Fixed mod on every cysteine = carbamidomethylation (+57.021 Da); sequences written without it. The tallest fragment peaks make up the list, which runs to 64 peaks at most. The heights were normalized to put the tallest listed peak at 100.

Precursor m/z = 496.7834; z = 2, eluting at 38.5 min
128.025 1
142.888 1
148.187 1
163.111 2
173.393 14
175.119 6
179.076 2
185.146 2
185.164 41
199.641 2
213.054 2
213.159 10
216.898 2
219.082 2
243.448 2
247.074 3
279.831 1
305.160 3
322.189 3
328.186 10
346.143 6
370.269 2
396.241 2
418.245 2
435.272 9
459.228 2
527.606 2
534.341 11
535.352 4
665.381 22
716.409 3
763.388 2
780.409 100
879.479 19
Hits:
#1 LVDMVIFR (confidence 99%)
Formula: C46H77N11O11S | Precursor mass error: -0.2 ppm | Intensity explained: 85% | Organism: Ferrimicrobium acidiphilum | Peptide ends: one end was not made by the enzyme | Stretches of unproven order: none
Ion assignments: 175.119 [y1], 322.189 [y2], 435.272 [y3], 534.341 [y4], 665.381 [y5], 780.409 [y6], 879.479 [y7], 213.159 [b2], 328.186 [b3], 459.228 [b4], 305.160 [y2-NH3], 418.245 [y3-NH3], 763.388 [y6-NH3], 185.164 [a2], 219.082 [internal-DM-CO], 247.074 [internal-DM], 346.143 [internal-VDM]

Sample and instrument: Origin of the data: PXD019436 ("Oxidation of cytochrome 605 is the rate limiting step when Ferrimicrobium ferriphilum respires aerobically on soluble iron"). organism=Ferrimicrobium acidiphilum DSM 19497. Sample conditions: run type: fraction series; strain: DSM 19497; material: cells; fraction: basic reverse phase fraction 04. The peptides come from proteins digested with trypsin. The spectra come from Orbitrap Fusion, and fragmentation was by HCD.